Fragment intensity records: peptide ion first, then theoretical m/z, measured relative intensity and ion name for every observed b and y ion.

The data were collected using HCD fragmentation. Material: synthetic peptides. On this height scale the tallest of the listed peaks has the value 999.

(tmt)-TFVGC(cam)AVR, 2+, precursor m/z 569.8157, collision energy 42
m/z=175.12, intensity=999, ion=y1
m/z=274.19, intensity=70, ion=y2
m/z=331.22, intensity=400, ion=b1
m/z=345.22, intensity=50, ion=y3
m/z=478.29, intensity=500, ion=b2
m/z=505.26, intensity=50, ion=y4
m/z=562.28, intensity=190, ion=y5
m/z=577.35, intensity=430, ion=b3
m/z=634.38, intensity=370, ion=b4
m/z=661.35, intensity=130, ion=y6
m/z=794.41, intensity=460, ion=b5
m/z=808.41, intensity=270, ion=y7
m/z=865.44, intensity=230, ion=b6

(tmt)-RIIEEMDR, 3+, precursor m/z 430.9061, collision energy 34
m/z=175.12, intensity=999, ion=y1
m/z=193.64, intensity=270, ion=b1++
m/z=250.18, intensity=20, ion=b2++
m/z=290.15, intensity=110, ion=y2
m/z=306.72, intensity=60, ion=b3++
m/z=371.24, intensity=270, ion=b4++
m/z=386.27, intensity=50, ion=b1
m/z=421.19, intensity=340, ion=y3
m/z=435.77, intensity=629, ion=b5++
m/z=499.36, intensity=20, ion=b2
m/z=501.29, intensity=160, ion=b6++
m/z=550.23, intensity=430, ion=y4
m/z=558.80, intensity=929, ion=b7++
m/z=679.27, intensity=500, ion=y5
m/z=741.48, intensity=30, ion=b4
m/z=792.36, intensity=130, ion=y6
m/z=870.52, intensity=80, ion=b5
m/z=905.44, intensity=80, ion=y7

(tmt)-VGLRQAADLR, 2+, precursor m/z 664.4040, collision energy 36
m/z=175.12, intensity=140, ion=y1
m/z=288.20, intensity=999, ion=y2
m/z=329.24, intensity=30, ion=b1
m/z=499.34, intensity=10, ion=b3
m/z=520.81, intensity=70, ion=b8++
m/z=577.35, intensity=20, ion=b9++
m/z=673.36, intensity=10, ion=y6
m/z=925.58, intensity=20, ion=b7
m/z=999.57, intensity=10, ion=y9
m/z=1040.60, intensity=759, ion=b8
m/z=1153.69, intensity=40, ion=b9

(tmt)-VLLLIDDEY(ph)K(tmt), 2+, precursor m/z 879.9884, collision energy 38
m/z=329.24, intensity=889, ion=b1
m/z=376.28, intensity=979, ion=y1
m/z=442.32, intensity=949, ion=b2
m/z=555.41, intensity=999, ion=b3
m/z=619.31, intensity=220, ion=y2
m/z=668.49, intensity=669, ion=b4
m/z=748.35, intensity=280, ion=y3
m/z=781.57, intensity=270, ion=b5
m/z=863.37, intensity=260, ion=y4
m/z=896.60, intensity=270, ion=b6
m/z=978.40, intensity=430, ion=y5
m/z=1011.63, intensity=180, ion=b7
m/z=1091.49, intensity=250, ion=y6
m/z=1204.57, intensity=250, ion=y7
m/z=1430.74, intensity=150, ion=y9

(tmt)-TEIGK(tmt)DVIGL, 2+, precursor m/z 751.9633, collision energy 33
m/z=331.22, intensity=80, ion=b1
m/z=460.26, intensity=160, ion=b2
m/z=494.32, intensity=60, ion=b5++
m/z=551.83, intensity=999, ion=b6++
m/z=573.34, intensity=80, ion=b3
m/z=601.36, intensity=629, ion=b7++
m/z=630.37, intensity=20, ion=b4
m/z=657.91, intensity=799, ion=b8++
m/z=686.42, intensity=260, ion=b9++
m/z=873.56, intensity=10, ion=y6
m/z=930.58, intensity=70, ion=y7
m/z=1043.67, intensity=50, ion=y8
m/z=1172.71, intensity=40, ion=y9

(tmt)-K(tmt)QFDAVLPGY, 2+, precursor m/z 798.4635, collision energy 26
m/z=239.10, intensity=10, ion=y2
m/z=336.16, intensity=400, ion=y3
m/z=449.24, intensity=70, ion=y4
m/z=524.81, intensity=80, ion=b5++
m/z=574.35, intensity=390, ion=b6++
m/z=587.43, intensity=10, ion=b1
m/z=630.89, intensity=999, ion=b7++
m/z=679.42, intensity=30, ion=b8++
m/z=707.93, intensity=50, ion=b9++
m/z=977.58, intensity=30, ion=b4
m/z=1048.62, intensity=30, ion=b5
m/z=1147.69, intensity=110, ion=b6
m/z=1260.77, intensity=270, ion=b7

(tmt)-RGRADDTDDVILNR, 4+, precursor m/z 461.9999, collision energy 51
m/z=175.12, intensity=639, ion=y1
m/z=200.47, intensity=30, ion=b3+++
m/z=262.49, intensity=380, ion=b5+++
m/z=289.16, intensity=300, ion=y2
m/z=300.20, intensity=80, ion=b3++
m/z=300.83, intensity=350, ion=b6+++
m/z=335.72, intensity=130, ion=b4++
m/z=372.86, intensity=80, ion=b8+++
m/z=386.27, intensity=30, ion=b1
m/z=393.23, intensity=440, ion=b5++
m/z=402.25, intensity=999, ion=y3
m/z=411.20, intensity=50, ion=b9+++
m/z=443.29, intensity=40, ion=b2
m/z=450.75, intensity=390, ion=b6++
m/z=501.27, intensity=70, ion=b7++
m/z=515.33, intensity=450, ion=y4
m/z=558.78, intensity=270, ion=b8++
m/z=614.40, intensity=50, ion=y5
m/z=616.30, intensity=170, ion=b9++

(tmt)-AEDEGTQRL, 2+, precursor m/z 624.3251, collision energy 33
m/z=132.10, intensity=20, ion=y1
m/z=288.20, intensity=30, ion=y2
m/z=301.21, intensity=120, ion=b1
m/z=416.26, intensity=20, ion=y3
m/z=430.25, intensity=130, ion=b2
m/z=517.31, intensity=10, ion=y4
m/z=545.28, intensity=999, ion=b3
m/z=558.78, intensity=480, ion=b8++
m/z=574.33, intensity=340, ion=y5
m/z=674.32, intensity=300, ion=b4
m/z=703.37, intensity=719, ion=y6
m/z=731.34, intensity=120, ion=b5
m/z=818.40, intensity=90, ion=y7
m/z=832.39, intensity=130, ion=b6
m/z=947.44, intensity=60, ion=y8
m/z=960.45, intensity=80, ion=b7